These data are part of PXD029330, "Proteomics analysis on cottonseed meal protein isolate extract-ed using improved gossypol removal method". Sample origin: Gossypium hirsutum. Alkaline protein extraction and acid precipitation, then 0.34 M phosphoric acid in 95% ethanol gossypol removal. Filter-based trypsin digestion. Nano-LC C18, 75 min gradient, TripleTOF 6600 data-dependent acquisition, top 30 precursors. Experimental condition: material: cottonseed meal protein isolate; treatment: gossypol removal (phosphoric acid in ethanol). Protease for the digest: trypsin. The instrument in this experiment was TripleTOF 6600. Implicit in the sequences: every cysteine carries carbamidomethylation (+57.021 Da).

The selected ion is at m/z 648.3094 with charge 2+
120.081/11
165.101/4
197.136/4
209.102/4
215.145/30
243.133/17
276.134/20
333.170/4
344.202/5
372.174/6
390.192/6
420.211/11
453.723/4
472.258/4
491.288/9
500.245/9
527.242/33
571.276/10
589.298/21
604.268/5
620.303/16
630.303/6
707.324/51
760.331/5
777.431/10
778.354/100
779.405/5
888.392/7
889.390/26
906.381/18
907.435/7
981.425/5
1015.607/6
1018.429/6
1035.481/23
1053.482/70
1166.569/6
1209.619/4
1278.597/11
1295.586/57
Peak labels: imm. F (120.081); b2 (243.133); int FQ (276.134); y4 (420.211); b4-H2O (500.245); y10²⁺ (527.242); b5 (589.298); y7 (707.324); y8 (778.354); y9-H2O (888.392); y9-NH3 (889.390); y10-H2O (1035.481); y10 (1053.482); y11 (1166.569)
Suggested sequence: ELFQASEASGEK
Confidence: 0.90
Modified residues: none
Cleavages seen: 5 of 11